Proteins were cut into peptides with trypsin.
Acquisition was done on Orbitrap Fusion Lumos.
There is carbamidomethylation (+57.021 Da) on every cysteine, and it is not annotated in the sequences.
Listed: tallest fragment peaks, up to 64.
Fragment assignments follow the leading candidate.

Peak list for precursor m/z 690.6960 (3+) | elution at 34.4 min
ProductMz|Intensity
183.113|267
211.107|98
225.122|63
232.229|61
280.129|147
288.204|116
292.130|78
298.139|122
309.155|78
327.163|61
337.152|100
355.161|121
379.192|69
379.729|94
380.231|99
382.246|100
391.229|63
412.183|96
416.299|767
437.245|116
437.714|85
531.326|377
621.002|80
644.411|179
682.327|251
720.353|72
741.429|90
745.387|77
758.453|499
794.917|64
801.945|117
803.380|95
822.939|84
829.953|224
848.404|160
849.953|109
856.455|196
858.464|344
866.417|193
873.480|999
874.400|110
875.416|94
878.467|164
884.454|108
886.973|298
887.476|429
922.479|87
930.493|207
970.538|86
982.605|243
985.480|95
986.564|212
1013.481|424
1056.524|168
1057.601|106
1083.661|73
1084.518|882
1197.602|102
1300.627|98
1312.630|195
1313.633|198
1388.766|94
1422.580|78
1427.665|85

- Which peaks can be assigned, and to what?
  y3 +IRK = 416.299, y4 +D = 531.326, y5 +L = 644.411, y6 +N = 758.453, y6 2+ = 379.729, y7 +D = 873.480, y7 2+ = 437.245, y8 +I = 986.564, y9 +A = 1057.601, y12 +PSF = 1388.766, y15 2+ +GGR = 829.953, y16 2+ +G = 858.464, y17 2+ +G = 886.973, y18 2+ +S = 930.493, b2 +[Gln->pyro-Glu]-QV = 211.107, b3 +S = 298.139, b4 +G = 355.161, b5 +G = 412.183, b8 +GGR = 682.327, b10 +PS = 866.417, b11 +F = 1013.481, b12 +A = 1084.518, b13 +I = 1197.602, b14 +D = 1312.630, y6-NH3 = 741.429, y7-NH3 = 856.455, y16-NH3 2+ = 849.953, y17-NH3 2+ = 878.467, b3-H2O = 280.129, b4-H2O = 337.152, b10-H2O = 848.404, a2 = 183.113, a11 = 985.480, a12 = 1056.524, y17 2+ iso1 = 887.476, b14 iso1 = 1313.633

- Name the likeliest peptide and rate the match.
  #1 [Gln->pyro-Glu]-QVSGGGGRPSFAIDNLDIRK - secure

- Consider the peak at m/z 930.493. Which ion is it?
  m/z 930.493 is assigned as y18 2+, that is, the last 18 residues (SGGGGRPSFAIDNLDIRK), charge 2+.

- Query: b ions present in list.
  b2, b3, b4, b5, b8, b10, b11, b12, b13 and b14.

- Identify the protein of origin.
  Endonuclease/exonuclease/phosphatase (Fjoh_0074, A5FNW0), residues 210 to 229.

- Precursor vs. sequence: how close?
  From the calculated m/z, 690.6957, an error of +0.4 ppm follows.